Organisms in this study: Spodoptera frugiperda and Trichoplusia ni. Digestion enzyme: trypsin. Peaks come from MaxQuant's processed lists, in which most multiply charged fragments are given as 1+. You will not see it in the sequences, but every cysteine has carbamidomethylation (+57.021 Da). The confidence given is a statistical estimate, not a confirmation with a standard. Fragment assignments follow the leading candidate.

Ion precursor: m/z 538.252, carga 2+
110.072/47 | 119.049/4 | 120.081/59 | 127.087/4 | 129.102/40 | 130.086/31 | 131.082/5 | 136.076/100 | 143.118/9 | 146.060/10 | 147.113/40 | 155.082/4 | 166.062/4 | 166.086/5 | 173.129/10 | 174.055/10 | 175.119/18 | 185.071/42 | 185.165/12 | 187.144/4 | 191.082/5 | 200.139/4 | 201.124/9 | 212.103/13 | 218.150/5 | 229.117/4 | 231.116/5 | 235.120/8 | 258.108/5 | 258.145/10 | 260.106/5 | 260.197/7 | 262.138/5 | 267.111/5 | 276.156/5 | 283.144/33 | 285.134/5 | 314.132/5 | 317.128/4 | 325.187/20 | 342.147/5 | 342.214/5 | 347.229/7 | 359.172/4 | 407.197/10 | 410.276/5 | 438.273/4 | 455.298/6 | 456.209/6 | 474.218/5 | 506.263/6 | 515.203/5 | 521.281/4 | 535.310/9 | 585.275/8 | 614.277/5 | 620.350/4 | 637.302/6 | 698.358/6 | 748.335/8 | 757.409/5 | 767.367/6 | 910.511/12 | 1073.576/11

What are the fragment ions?
m/z 147.113: y1 +K
m/z 276.156: y2 +E
m/z 407.197: y3 +M
m/z 506.263: y4 +V
m/z 637.302: y5 +M
m/z 129.102: y1-H2O
m/z 130.086: y1-NH3
m/z 258.145: y2-H2O
m/z 748.335: y6-NH3
m/z 283.144: a2
m/z 359.172: int QMV
m/z 120.081: imm. F
m/z 136.076: imm. Y

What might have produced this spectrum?
YFQMVMEK
Certainty: 99%